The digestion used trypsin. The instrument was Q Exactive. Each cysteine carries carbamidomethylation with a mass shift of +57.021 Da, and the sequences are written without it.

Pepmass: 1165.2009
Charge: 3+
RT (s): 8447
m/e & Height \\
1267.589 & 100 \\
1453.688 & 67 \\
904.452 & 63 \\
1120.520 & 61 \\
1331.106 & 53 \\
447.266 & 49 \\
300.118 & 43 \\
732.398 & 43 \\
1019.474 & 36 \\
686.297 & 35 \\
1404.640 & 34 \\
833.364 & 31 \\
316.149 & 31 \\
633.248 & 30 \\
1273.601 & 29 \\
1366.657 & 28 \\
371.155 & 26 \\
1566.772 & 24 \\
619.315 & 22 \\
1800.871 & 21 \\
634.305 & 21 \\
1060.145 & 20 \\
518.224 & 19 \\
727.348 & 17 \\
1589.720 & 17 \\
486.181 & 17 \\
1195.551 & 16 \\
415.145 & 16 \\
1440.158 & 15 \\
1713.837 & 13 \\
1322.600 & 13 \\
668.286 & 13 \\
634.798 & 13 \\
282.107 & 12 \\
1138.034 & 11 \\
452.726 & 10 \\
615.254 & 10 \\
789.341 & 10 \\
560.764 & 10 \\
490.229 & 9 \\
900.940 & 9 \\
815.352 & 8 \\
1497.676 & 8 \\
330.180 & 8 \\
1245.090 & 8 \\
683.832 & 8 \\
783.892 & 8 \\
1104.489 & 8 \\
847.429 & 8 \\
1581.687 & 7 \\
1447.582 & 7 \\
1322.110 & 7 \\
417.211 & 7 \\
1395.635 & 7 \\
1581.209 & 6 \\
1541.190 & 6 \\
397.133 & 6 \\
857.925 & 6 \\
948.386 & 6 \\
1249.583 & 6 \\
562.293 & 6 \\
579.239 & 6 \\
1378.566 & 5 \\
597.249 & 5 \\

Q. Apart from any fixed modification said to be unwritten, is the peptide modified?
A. Yes, the peptide carries deamidation on N9.

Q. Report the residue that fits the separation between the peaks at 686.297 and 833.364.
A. The match is phenylalanine (F): gap 147.067, residue mass 147.068.

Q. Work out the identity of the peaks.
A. 282.107 = DPS-H2O internal; 300.118 = DPS internal; 316.149 = b3; 371.155 = PSDA internal; 415.145 = DPSD internal; 447.266 = y4; 452.726 = y9^2+; 518.224 = PSDAF internal; 560.764 = y11^2+; 562.293 = y5; 597.249 = b6-H2O; 619.315 = y6; 633.248 = PSDAFN(+0.98) internal; 668.286 = b7-H2O; 683.832 = y13^2+; 686.297 = b7; 727.348 = y14^2+; 732.398 = y7; 783.892 = y15^2+; 815.352 = b8-H2O; 833.364 = b8; 847.429 = y8; 900.940 = y17^2+; 904.452 = y9; 948.386 = b9; 1019.474 = y10; 1060.145 = y30^3+; 1104.489 = b11; 1120.520 = y11; 1138.034 = y21^2+; 1195.551 = y22^2+; 1245.090 = y23^2+; 1249.583 = y12-H2O; 1267.589 = y12; 1273.601 = y24^2+; 1322.110 = y25-H2O^2+; 1322.600 = y25-NH3^2+; 1331.106 = y25^2+; 1366.657 = y13; 1395.635 = y26-H2O^2+; 1404.640 = y26^2+; 1440.158 = y27^2+; 1453.688 = y14; 1497.676 = y28^2+; 1541.190 = y29^2+; 1566.772 = y15; 1581.209 = y30-NH3^2+; 1589.720 = y30^2+; 1713.837 = y16; 1800.871 = y17

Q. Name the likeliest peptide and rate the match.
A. SLDPSDAFN(+0.98)GVDCNSLSFLSVFTDGDLGDSGKR
How sure: 99%